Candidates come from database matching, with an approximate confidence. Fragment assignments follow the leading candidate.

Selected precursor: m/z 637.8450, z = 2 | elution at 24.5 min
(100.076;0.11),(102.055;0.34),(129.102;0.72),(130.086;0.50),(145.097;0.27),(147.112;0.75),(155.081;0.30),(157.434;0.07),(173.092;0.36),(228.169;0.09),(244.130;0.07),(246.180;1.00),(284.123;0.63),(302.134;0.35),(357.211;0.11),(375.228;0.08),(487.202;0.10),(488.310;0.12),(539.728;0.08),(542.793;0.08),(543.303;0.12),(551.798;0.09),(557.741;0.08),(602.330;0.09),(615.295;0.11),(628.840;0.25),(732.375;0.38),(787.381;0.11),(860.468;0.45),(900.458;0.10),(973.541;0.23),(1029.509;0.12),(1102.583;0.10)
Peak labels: 147.112 [y1] | 246.180 [y2] | 375.228 [y3] | 488.310 [y4] | 732.375 [y6] | 860.468 [y7] | 973.541 [y8] | 1102.583 [y9] | 551.798 [y9(2+)] | 602.330 [y10(2+)] | 173.092 [b2] | 302.134 [b3] | 787.381 [b7] | 900.458 [b8] | 1029.509 [b9] | 129.102 [y1-18] | 130.086 [y1-17] | 228.169 [y2-18] | 357.211 [y3-18] | 542.793 [y9-18(2+)] | 155.081 [b2-18] | 284.123 [b3-18] | 145.097 [a2] | 628.840 [p-18(2+)] | 244.130 [int KD] | 487.202 [int DEIE] | 102.055 [imm(E)]
Plausible peptides:
  ATELKDEIEVK: 99%
Modified residues: none
Chemical formula: C55H95N13O21
Monoisotopic mass: 1273.6765 Da
Error: -0.9 ppm
Intensity explained: 93%
Backbone bonds with an ion: 9 of 10
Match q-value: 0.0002
Measured neutral mass: 1273.675 Da
Order not fixed by the main ion series: D6-E7

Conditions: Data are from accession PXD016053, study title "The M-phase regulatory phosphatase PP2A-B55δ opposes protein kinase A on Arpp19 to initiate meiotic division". The sample was taken from Xenopus laevis. enzyme=trypsin. Acquisition was done on Q Exactive Plus.